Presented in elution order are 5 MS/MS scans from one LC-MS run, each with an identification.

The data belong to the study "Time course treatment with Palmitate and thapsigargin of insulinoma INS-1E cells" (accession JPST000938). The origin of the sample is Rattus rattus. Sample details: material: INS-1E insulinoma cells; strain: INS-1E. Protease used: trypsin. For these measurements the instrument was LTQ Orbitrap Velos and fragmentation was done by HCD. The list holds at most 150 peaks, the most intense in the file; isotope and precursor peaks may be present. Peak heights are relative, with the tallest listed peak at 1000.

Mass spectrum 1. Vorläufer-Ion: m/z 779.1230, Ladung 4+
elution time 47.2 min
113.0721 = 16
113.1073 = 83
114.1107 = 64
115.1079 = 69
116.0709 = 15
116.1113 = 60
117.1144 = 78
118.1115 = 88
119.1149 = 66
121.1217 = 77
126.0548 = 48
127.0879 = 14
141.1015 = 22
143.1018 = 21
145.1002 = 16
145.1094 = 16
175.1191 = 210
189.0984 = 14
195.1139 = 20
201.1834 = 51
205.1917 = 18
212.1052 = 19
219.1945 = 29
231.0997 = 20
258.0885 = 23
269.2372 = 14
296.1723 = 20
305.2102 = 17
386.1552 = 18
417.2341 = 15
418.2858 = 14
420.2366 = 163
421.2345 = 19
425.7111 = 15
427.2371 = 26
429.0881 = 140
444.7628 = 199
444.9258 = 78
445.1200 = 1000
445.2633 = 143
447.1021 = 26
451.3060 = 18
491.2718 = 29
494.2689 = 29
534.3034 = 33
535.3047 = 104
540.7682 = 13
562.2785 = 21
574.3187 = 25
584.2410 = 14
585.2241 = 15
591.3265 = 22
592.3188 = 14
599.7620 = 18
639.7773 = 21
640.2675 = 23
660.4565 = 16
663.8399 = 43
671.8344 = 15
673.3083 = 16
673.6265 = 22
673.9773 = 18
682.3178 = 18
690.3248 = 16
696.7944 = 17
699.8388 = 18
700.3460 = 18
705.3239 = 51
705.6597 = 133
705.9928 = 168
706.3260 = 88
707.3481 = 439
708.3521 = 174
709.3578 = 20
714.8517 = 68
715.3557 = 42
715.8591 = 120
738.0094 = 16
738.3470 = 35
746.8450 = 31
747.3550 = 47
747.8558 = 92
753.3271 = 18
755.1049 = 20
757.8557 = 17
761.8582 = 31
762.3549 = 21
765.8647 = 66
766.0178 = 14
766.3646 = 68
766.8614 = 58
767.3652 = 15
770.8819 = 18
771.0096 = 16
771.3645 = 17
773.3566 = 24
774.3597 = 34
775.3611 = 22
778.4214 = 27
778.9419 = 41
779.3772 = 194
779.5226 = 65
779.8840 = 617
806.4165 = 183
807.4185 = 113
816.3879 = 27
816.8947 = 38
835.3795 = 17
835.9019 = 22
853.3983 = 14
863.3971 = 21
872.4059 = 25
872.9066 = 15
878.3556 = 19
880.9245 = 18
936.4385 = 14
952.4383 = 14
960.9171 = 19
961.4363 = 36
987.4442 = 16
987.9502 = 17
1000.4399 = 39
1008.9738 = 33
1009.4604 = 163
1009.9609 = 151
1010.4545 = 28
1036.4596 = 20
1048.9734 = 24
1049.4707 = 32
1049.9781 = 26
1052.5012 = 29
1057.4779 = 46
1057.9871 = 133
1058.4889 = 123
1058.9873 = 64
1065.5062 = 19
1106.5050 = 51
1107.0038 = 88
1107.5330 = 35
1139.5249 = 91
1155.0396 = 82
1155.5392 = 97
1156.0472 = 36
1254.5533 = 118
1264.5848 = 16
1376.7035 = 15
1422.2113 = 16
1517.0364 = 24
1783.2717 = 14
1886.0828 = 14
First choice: (itraq8)-DATDVPPPPC(cam)QTPAGPETEEEPYRR - highly likely, 90%
PTMs: an iTRAQ 8-plex tag on the N-terminus and carbamidomethylation on C10 | Mass error: -2.7 ppm
Peak annotations: 175.1191 y1, 494.2689 y3, 591.3265 y4, 296.1723 y4++, 765.8647 y13++, 816.3879 y14++, 1008.9738 y17++, 1057.4779 y18++, 705.3239 y18+++, 420.2366 b1, 491.2718 b2, 592.3188 b3, 707.3481 b4, 806.4165 b5, 961.4363 y7-NH3, 673.3083 y11-NH3++, 1000.4399 y17-NH3++, 1048.9734 y18-NH3++, 574.3187 b3-H2O, 778.4214 a5, 584.2410 PPC(cam)QT internal, 305.2102 whole tag, 113.1073 reporter, 114.1107 reporter, 115.1079 reporter, 116.1113 reporter, 117.1144 reporter, 118.1115 reporter, 119.1149 reporter, 121.1217 reporter, 421.2345 b1 isotope, 708.3521 b4 isotope, 709.3578 b4 2nd isotope, 766.3646 y13++ isotope, 766.8614 y13++ 2nd isotope, 767.3652 y13++ 3rd isotope, 807.4185 b5 isotope, 816.8947 y14++ isotope, 1049.4707 y18-NH3++ isotope, 1049.9781 y18-NH3++ 2nd isotope

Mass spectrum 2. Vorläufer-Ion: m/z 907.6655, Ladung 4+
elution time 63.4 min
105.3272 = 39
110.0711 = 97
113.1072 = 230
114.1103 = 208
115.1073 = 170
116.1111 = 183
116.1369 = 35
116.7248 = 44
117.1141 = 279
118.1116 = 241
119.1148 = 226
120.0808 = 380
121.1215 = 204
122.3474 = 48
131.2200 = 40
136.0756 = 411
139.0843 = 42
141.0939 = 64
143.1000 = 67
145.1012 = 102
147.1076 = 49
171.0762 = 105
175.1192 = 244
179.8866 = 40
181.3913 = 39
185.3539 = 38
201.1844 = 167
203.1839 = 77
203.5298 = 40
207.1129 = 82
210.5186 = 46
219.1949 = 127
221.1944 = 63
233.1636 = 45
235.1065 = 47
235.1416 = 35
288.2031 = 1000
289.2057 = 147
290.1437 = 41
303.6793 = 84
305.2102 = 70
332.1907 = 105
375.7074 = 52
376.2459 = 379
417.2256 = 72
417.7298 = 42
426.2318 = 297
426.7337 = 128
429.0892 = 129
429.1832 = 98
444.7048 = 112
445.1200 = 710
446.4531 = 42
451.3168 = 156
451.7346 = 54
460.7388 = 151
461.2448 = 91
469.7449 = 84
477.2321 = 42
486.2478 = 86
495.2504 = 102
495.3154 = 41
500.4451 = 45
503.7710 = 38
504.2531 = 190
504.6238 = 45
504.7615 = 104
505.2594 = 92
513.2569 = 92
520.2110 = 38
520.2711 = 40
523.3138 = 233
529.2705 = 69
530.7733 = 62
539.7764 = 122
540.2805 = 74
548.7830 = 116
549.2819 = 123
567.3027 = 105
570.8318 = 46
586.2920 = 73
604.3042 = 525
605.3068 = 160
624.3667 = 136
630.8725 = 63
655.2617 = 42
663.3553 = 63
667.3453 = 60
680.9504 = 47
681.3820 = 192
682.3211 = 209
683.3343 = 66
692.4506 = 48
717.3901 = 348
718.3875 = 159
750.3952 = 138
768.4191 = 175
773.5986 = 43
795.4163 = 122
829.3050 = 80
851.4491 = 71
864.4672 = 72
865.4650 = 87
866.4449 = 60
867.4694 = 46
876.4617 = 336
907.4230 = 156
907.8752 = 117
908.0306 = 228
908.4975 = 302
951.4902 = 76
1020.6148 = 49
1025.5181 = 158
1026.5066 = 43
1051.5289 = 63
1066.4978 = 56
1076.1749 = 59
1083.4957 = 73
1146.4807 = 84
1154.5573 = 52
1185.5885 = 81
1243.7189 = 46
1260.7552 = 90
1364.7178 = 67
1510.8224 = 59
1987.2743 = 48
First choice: (itraq8)-AFTGSTSSAAYNPDYHSDNPSSDSFLGSGDIR - highly likely, 90%
PTMs: an iTRAQ 8-plex tag on the N-terminus | Mass error: -0.3 ppm
Peak annotations: 175.1192 y1, 288.2031 y2, 604.3042 y6, 717.3901 y7, 864.4672 y8, 951.4902 y9, 1066.4978 y10, 1083.4957 y20++, 376.2459 b1, 523.3138 b2, 624.3667 b3, 681.3820 b4, 768.4191 b5, 1185.5885 b10, 529.2705 y5-H2O, 586.2920 y6-H2O, 750.3952 b5-H2O, 851.4491 b6-H2O, 1025.5181 b8-H2O, 495.3154 a2, 207.1129 AY-CO internal, 235.1065 AY internal, 110.0711 imm(H), 136.0756 imm(Y), 305.2102 whole tag, 113.1072 reporter, 114.1103 reporter, 115.1073 reporter, 116.1111 reporter, 117.1141 reporter, 118.1116 reporter, 119.1148 reporter, 121.1215 reporter, 289.2057 y2 isotope, 605.3068 y6 isotope, 718.3875 y7 isotope, 1026.5066 b8-H2O isotope

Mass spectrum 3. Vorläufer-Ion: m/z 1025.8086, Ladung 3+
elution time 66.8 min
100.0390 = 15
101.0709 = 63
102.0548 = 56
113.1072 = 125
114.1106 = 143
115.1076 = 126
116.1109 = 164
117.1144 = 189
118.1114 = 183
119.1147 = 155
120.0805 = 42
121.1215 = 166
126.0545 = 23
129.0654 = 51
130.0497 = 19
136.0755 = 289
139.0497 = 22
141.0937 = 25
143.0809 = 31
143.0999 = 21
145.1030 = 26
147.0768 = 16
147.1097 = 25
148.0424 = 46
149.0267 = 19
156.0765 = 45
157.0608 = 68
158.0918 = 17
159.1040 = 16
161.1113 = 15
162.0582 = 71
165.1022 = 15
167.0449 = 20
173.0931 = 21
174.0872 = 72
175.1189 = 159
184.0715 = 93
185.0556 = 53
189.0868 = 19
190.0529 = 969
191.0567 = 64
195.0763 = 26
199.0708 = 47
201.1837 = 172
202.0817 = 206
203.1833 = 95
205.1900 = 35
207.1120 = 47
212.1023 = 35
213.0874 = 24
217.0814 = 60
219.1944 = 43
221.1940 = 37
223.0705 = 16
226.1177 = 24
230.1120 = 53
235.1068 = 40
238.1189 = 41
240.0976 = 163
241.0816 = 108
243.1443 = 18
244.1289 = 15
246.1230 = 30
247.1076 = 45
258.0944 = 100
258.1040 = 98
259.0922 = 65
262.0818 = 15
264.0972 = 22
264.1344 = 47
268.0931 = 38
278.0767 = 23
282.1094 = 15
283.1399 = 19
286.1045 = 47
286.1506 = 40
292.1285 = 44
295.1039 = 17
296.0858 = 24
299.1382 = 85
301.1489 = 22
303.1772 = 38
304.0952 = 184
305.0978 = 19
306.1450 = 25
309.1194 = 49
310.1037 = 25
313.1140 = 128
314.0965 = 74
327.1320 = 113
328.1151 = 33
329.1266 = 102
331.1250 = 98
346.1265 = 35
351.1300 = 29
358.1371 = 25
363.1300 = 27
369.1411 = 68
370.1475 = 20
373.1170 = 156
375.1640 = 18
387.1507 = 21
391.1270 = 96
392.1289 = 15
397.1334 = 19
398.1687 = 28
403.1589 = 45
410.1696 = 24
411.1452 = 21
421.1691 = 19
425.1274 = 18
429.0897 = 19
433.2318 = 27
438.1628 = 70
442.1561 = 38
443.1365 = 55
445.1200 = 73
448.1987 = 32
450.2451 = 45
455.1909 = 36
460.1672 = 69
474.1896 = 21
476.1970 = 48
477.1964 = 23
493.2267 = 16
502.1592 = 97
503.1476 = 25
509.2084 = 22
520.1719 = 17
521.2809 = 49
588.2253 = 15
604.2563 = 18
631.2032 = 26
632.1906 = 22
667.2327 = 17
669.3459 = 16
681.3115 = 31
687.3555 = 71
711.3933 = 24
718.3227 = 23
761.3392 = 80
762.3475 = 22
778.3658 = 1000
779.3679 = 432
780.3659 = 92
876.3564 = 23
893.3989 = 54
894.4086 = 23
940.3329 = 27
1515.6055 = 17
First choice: (ac)-M(ox)NSEEQYYAATQLYK(itraq8)DPC(cam)AFQR - almost certain, 99%
PTMs: acetylation on the N-terminus, oxidation on M1, an iTRAQ 8-plex tag on K15 and carbamidomethylation on C18 | Mass error: -0.6 ppm | Protein: Pancreas/duodenum homeobox protein 1 (Pdx1, P52947)
Peak annotations: 175.1189 y1, 303.1772 y2, 450.2451 y3, 521.2809 y4, 681.3115 y5, 778.3658 y6, 893.3989 y7, 190.0529 b1, 304.0952 b2, 391.1270 b3, 520.1719 b4, 940.3329 b7, 158.0918 y1-NH3, 286.1506 y2-NH3, 761.3392 y6-NH3, 240.0976 b2-CH4SO, 327.1320 b3-CH4SO, 373.1170 b3-H2O, 502.1592 b4-H2O, 503.1476 b4-NH3, 631.2032 b5-H2O, 632.1906 b5-NH3, 162.0582 a1, 363.1300 a3, 143.0809 AA internal, 173.0931 AT internal, 174.0872 NS-CO internal, 184.0715 NS-H2O internal, 189.0868 SE-CO internal, 199.0708 SE-H2O internal, 202.0817 NS internal, 207.1120 YA-CO internal, 212.1023 TQ-H2O internal, 213.0874 DP internal, 217.0814 SE internal, 226.1177 AAT-H2O internal, 230.1120 TQ internal, 235.1068 YA internal, 241.0816 EE-H2O internal, 244.1289 AAT internal, 258.0944 PC(cam) internal, 258.1040 EQ internal, 259.0922 EE internal, 264.1344 QY-CO internal, 283.1399 ATQ-H2O internal, 292.1285 QY internal, 301.1489 ATQ internal, 306.1450 YAA internal, 313.1140 NSE-H2O internal, 328.1151 SEE-H2O internal, 329.1266 PC(cam)A internal, 331.1250 NSE internal, 346.1265 SEE internal, 369.1411 EEQ-H2O internal, 387.1507 EEQ internal, 398.1687 YYA internal, 403.1589 EQY-H2O internal, 421.1691 EQY internal, 455.1909 QYY internal, 460.1672 NSEE internal, 474.1896 SEEQ internal, 476.1970 PC(cam)AF internal, 604.2563 PC(cam)AFQ internal, 711.3933 YK(itraq8)D internal, 101.0709 imm(Q), 102.0548 imm(E), 136.0755 imm(Y), 113.1072 reporter, 114.1106 reporter, 115.1076 reporter, 116.1109 reporter, 117.1144 reporter, 118.1114 reporter, 119.1147 reporter, 121.1215 reporter, 191.0567 b1 isotope, 305.0978 b2 isotope, 370.1475 EEQ-H2O internal isotope, 392.1289 b3 isotope, 477.1964 PC(cam)AF internal isotope, 762.3475 y6-NH3 isotope, 779.3679 y6 isotope, 780.3659 y6 2nd isotope, 894.4086 y7 isotope

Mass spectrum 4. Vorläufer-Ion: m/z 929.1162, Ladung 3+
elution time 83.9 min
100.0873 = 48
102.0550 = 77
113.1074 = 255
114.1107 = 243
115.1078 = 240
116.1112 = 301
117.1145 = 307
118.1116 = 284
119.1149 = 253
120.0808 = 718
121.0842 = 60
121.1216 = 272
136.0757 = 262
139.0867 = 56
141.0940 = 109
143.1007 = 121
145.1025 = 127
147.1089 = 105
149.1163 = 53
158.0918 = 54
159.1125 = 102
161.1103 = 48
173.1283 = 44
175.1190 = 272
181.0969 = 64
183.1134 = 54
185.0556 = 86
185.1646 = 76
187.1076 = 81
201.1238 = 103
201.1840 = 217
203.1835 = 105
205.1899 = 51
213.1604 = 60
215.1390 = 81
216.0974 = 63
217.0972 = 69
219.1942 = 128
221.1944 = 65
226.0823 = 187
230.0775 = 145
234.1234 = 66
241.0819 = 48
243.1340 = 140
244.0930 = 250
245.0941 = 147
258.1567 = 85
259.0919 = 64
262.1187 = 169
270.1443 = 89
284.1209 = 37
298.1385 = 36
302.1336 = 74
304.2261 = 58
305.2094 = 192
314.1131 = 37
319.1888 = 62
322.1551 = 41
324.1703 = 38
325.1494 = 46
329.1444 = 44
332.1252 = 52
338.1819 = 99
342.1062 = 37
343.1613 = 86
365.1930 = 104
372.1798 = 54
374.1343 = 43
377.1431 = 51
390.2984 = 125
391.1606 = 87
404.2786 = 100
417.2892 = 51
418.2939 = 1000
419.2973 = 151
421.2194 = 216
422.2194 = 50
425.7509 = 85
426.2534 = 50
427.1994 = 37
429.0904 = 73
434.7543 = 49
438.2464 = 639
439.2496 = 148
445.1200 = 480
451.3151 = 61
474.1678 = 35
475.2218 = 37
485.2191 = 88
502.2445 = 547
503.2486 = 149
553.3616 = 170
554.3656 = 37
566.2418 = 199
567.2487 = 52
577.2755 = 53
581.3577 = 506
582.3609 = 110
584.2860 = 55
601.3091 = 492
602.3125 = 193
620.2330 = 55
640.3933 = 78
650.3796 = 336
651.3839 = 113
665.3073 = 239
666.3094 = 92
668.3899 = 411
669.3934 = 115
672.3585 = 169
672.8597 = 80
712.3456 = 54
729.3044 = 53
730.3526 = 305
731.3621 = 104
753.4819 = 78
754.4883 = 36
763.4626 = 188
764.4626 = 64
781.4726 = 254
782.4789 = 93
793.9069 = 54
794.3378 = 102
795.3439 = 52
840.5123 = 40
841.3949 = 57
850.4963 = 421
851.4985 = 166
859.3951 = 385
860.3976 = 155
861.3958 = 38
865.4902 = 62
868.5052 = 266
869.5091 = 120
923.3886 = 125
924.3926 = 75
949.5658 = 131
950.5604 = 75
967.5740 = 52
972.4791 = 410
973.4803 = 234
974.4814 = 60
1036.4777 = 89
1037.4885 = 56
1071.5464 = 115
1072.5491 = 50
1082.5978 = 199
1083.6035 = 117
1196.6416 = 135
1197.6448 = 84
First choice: (itraq8)-LYSLSVDNFNEVLEEYPM(ox)M(ox)R - almost certain, 99%
PTMs: an iTRAQ 8-plex tag on the N-terminus, oxidation on M18 and oxidation on M19 | Mass error: -0.9 ppm
Peak annotations: 175.1190 y1, 322.1551 y2, 566.2418 y4, 729.3044 y5, 418.2939 b1, 581.3577 b2, 668.3899 b3, 781.4726 b4, 868.5052 b5, 967.5740 b6, 1082.5978 b7, 1196.6416 b8, 158.0918 y1-NH3, 258.1567 y2-CH4SO, 502.2445 y4-CH4SO, 665.3073 y5-CH4SO, 794.3378 y6-CH4SO, 923.3886 y7-CH4SO, 1036.4777 y8-CH4SO, 650.3796 b3-H2O, 763.4626 b4-H2O, 850.4963 b5-H2O, 949.5658 b6-H2O, 390.2984 a1, 553.3616 a2, 640.3933 a3, 753.4819 a4, 840.5123 a5, 284.1209 SVD-H2O internal, 302.1336 SVD internal, 325.1494 NEV-H2O internal, 329.1444 VDN internal, 343.1613 NEV internal, 372.1798 LEE internal, 377.1431 DNF internal, 391.1606 FNE internal, 102.0550 imm(E), 136.0757 imm(Y), 305.2094 whole tag, 113.1074 reporter, 114.1107 reporter, 115.1078 reporter, 116.1112 reporter, 117.1145 reporter, 118.1116 reporter, 119.1149 reporter, 121.1216 reporter, 419.2973 b1 isotope, 503.2486 y4-CH4SO isotope, 554.3656 a2 isotope, 567.2487 y4 isotope, 582.3609 b2 isotope, 651.3839 b3-H2O isotope, 666.3094 y5-CH4SO isotope, 669.3934 b3 isotope, 754.4883 a4 isotope, 764.4626 b4-H2O isotope, 782.4789 b4 isotope, 795.3439 y6-CH4SO isotope, 851.4985 b5-H2O isotope, 869.5091 b5 isotope, 924.3926 y7-CH4SO isotope, 950.5604 b6-H2O isotope, 1037.4885 y8-CH4SO isotope, 1083.6035 b7 isotope, 1197.6448 b8 isotope

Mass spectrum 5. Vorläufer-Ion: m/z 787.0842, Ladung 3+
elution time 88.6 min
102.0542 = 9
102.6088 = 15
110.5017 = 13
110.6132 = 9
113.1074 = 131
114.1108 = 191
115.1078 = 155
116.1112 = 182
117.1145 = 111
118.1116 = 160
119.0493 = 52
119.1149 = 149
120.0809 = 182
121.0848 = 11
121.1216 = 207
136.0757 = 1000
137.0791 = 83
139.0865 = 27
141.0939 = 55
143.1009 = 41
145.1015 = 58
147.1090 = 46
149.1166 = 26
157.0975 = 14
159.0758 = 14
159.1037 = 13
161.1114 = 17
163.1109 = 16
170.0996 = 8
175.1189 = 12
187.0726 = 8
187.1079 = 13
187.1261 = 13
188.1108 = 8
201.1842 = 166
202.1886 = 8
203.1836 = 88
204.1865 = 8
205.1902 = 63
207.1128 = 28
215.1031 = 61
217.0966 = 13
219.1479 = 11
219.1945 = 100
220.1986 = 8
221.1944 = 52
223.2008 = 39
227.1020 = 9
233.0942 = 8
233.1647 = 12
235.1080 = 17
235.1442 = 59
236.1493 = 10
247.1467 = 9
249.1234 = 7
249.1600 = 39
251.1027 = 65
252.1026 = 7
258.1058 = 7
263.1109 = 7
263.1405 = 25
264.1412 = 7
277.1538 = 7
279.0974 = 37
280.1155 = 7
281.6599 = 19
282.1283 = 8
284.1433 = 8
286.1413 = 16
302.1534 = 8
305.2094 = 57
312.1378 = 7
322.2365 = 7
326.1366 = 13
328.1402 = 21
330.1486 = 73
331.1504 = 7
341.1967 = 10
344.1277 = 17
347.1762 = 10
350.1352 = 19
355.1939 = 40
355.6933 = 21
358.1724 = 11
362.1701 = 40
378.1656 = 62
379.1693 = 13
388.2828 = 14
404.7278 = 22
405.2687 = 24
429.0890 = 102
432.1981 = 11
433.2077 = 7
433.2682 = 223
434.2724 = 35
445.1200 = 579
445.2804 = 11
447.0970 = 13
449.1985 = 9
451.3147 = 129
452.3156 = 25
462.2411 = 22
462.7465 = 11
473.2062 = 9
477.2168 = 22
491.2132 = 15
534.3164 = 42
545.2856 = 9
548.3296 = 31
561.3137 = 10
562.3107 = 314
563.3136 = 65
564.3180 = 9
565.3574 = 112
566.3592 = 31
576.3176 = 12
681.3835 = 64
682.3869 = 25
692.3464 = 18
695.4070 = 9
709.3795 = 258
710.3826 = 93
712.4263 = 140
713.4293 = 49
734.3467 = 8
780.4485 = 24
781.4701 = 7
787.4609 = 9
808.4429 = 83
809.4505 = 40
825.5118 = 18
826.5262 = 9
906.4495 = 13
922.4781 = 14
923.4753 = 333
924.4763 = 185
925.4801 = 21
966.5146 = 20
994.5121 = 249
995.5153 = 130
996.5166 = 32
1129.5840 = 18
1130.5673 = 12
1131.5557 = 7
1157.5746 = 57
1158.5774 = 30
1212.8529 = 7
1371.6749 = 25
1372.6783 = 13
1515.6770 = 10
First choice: (itraq8)-QEFVDAYVDYIFNK(itraq8) - almost certain, 99%
PTMs: an iTRAQ 8-plex tag on the N-terminus and an iTRAQ 8-plex tag on K14 | Mass error: -2.1 ppm | Protein: Probable E3 ubiquitin-protein ligase HERC4 (Herc4, Q5PQN1)
Peak annotations: 451.3147 y1, 565.3574 y2, 712.4263 y3, 825.5118 y4, 433.2682 b1, 562.3107 b2, 709.3795 b3, 808.4429 b4, 923.4753 b5, 994.5121 b6, 1157.5746 b7, 1371.6749 b9, 548.3296 y2-NH3, 695.4070 y3-NH3, 545.2856 b2-NH3, 692.3464 b3-NH3, 906.4495 b5-NH3, 405.2687 a1, 534.3164 a2, 681.3835 a3, 780.4485 a4, 966.5146 a6, 1129.5840 a7, 159.0758 DA-CO internal, 187.0726 DA internal, 187.1079 VD-CO internal, 207.1128 AY-CO internal, 215.1031 VD internal, 219.1479 FV-CO internal, 235.1080 AY internal, 235.1442 YV-CO internal, 247.1467 FV internal, 249.1600 YI-CO internal, 251.1027 DY-CO internal, 263.1405 YV internal, 277.1538 YI internal, 279.0974 DY internal, 286.1413 VDA internal, 350.1352 DAY internal, 362.1701 FVD internal, 378.1656 YVD internal, 433.2077 FVDA internal, 449.1985 VDAY internal, 491.2132 EFVD internal, 102.0542 imm(E), 136.0757 imm(Y), 305.2094 whole tag, 113.1074 reporter, 114.1108 reporter, 115.1078 reporter, 116.1112 reporter, 117.1145 reporter, 118.1116 reporter, 119.1149 reporter, 121.1216 reporter, 137.0791 imm(Y) isotope, 236.1493 YV-CO internal isotope, 252.1026 DY-CO internal isotope, 264.1412 YV internal isotope, 379.1693 YVD internal isotope, 434.2724 b1 isotope, 452.3156 y1 isotope, 563.3136 b2 isotope, 564.3180 b2 2nd isotope, 566.3592 y2 isotope, 682.3869 a3 isotope, 710.3826 b3 isotope, 713.4293 y3 isotope, 809.4505 b4 isotope, 826.5262 y4 isotope, 924.4763 b5 isotope, 925.4801 b5 2nd isotope, 995.5153 b6 isotope, 996.5166 b6 2nd isotope, 1158.5774 b7 isotope, 1372.6783 b9 isotope